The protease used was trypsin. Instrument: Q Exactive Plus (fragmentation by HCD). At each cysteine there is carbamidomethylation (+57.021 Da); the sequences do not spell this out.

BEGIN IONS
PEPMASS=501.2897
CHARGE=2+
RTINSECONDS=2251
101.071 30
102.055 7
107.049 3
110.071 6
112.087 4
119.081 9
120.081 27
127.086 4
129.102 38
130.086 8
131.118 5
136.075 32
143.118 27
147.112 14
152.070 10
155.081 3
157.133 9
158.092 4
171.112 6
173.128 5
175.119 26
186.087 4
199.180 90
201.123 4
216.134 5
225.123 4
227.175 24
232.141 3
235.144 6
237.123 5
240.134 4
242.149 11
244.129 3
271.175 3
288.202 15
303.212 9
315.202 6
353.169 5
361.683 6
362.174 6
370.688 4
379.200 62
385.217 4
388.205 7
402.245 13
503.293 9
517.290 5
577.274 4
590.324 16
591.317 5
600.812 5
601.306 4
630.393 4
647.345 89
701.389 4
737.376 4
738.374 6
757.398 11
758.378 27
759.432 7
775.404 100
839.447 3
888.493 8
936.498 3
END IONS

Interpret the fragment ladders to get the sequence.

The precursor is at m/z 501.2897, its charge is 2+, and its neutral mass is 1000.565 Da.

From a start of water plus a proton (19.018), the y ions read from the C-terminal end:
y1 175.119: +156.101 = R
y2 288.202: +113.083 = L/I
y3 402.245: +114.043 = N
y4 503.293: +101.048 = T
y5 590.324: +87.031 = S
y6 647.345: +57.021 = G
y7 775.404: +128.059 = Q
y8 888.493: +113.089 = L/I
Step from the final y ion to the whole peptide (MH+): 113.08 = L/I

For the matched peptide, LLQGSTNLR, the calculated mass is 1000.567 Da. Note that the steps do not separate L from I.

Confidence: 0.99
Interpreted peaks:
101.071	imm. Q
112.087	imm. R-NH3
158.092	y1-NH3
175.119	y1
186.087	QG internal
199.180	a2
227.175	b2
242.149	LQ internal
271.175	y2-NH3
288.202	y2
379.200	y7-H2O++
385.217	y3-NH3
388.205	y7++
402.245	y3
503.293	y4
590.324	y5
647.345	y6
757.398	y7-H2O
758.378	y7-NH3
775.404	y7
888.493	y8